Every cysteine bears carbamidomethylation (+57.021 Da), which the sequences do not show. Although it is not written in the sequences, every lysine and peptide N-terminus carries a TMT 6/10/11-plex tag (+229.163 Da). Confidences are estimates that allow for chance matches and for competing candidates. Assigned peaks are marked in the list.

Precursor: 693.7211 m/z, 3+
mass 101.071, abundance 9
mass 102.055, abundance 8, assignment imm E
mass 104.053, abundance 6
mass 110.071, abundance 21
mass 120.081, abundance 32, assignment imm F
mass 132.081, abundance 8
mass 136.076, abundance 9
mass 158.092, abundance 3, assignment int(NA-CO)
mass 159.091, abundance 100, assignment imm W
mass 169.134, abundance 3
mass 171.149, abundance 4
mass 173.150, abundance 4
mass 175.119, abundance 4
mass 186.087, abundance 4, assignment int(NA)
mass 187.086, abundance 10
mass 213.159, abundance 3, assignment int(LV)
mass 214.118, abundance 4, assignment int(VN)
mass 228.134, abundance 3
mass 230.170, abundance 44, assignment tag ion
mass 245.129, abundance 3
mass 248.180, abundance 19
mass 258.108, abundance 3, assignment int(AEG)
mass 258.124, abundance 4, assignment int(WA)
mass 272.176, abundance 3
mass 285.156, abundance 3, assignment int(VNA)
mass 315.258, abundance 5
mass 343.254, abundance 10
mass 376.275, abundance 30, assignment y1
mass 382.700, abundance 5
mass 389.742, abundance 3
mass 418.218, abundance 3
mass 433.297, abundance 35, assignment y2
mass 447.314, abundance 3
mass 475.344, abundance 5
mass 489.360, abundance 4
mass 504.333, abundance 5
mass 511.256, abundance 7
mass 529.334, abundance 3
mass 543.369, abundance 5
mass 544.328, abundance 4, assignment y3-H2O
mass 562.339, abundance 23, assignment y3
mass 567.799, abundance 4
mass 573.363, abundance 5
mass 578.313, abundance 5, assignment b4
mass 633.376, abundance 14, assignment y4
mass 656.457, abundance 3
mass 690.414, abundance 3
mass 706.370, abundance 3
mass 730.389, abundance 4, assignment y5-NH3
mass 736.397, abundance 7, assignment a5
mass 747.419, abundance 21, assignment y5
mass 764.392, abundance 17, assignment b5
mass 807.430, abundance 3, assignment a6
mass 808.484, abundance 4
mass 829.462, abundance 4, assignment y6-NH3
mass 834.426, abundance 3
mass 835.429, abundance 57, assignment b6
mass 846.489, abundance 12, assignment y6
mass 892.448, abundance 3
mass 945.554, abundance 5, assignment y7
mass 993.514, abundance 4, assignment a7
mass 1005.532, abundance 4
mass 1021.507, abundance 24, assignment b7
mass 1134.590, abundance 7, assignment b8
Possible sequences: {"FGSGWAWLVVNAEGK": "99%"}
PTMs: only the fixed ones; Elemental formula: C93[13C]8H149N21[15N]2O24; Calculated monoisotopic mass: 2078.1355 Da; Mass error: +2.9 ppm; Order not shown by the fragments: F1-G4

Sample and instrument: Peptides were produced with trypsin as the protease. The instrument was Q Exactive, and the fragmentation method was HCD.